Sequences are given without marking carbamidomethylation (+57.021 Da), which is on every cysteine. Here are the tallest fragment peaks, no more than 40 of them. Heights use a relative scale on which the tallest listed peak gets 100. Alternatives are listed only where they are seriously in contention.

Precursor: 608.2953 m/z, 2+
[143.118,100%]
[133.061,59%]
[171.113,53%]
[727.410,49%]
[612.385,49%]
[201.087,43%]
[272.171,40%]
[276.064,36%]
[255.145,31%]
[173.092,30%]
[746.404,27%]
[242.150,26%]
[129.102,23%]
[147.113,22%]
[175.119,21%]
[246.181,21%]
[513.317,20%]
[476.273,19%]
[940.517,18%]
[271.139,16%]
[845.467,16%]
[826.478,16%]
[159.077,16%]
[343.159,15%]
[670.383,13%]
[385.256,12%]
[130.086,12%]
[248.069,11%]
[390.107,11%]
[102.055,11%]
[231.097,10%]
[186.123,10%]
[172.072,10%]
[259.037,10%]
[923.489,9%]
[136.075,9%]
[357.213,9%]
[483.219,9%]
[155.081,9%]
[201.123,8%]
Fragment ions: 175.119 y1, 272.171 y2, 385.256 y3, 513.317 y4, 612.385 y5, 727.410 y6, 826.478 y7, 940.517 y8, 276.064 b2, 390.107 b3, 255.145 y2-NH3, 923.489 y8-NH3, 248.069 a2, 343.159 internal DVQ
Top hit: DCNVDVQLPR
Match confidence: almost certain, 99%
Mods: only the fixed ones
Elemental formula: C49H82N16O18S
Precursor error: +3.8 ppm
Neutral mass: 1214.576 Da
Likely co-fragmented peptide: GIAEVGNVTEVK (2+, m/z 608.33): 147.113 y1, 171.113 b2, 242.150 b3, 246.181 y2, 476.273 y4, 746.404 y7, 845.467 y8

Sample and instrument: The sample was sourced from Drosophila melanogaster. Recorded for this sample: extract: affinity pull-down. Proteolytic enzyme: trypsin. Acquisition details: instrument Q Exactive, fragmentation HCD.